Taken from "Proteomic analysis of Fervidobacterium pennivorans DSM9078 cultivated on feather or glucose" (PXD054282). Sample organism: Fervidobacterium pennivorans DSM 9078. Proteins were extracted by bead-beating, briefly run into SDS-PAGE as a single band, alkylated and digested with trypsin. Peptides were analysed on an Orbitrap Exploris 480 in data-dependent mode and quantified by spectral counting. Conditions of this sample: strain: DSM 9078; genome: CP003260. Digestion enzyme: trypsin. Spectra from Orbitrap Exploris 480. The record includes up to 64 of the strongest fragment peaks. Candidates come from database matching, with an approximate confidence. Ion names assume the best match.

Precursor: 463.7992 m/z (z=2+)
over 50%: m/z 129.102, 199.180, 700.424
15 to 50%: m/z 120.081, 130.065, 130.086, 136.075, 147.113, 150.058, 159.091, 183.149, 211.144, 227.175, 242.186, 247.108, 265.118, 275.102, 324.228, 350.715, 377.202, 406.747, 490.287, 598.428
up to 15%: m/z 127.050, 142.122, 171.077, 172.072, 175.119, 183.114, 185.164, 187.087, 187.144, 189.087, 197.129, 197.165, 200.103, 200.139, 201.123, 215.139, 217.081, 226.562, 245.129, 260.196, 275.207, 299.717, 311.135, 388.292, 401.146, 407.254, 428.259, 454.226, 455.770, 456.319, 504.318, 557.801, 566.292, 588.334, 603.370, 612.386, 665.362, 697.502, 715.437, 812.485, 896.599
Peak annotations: y1 at 147.113, y3 at 377.202, y4 at 490.287, y5 at 603.370, y6 at 700.424, y6++ at 350.715, y7++ at 407.254, b2 at 227.175, b3 at 324.228, y1-H2O at 129.102, y1-NH3 at 130.086, a2 at 199.180
Likeliest peptide: ILPILTEK
Posterior probability: 99%
Other possibilities: n/a
Modifications: none
Calculated mass: 925.5848 Da
Precursor mass error: -1.0 ppm
Protein: Mini-ribonuclease 3 (mrnC, H9UC36)
Location: 81-88
Species: Fervidobacterium pennivorans
Stretches of unproven order: T6-E7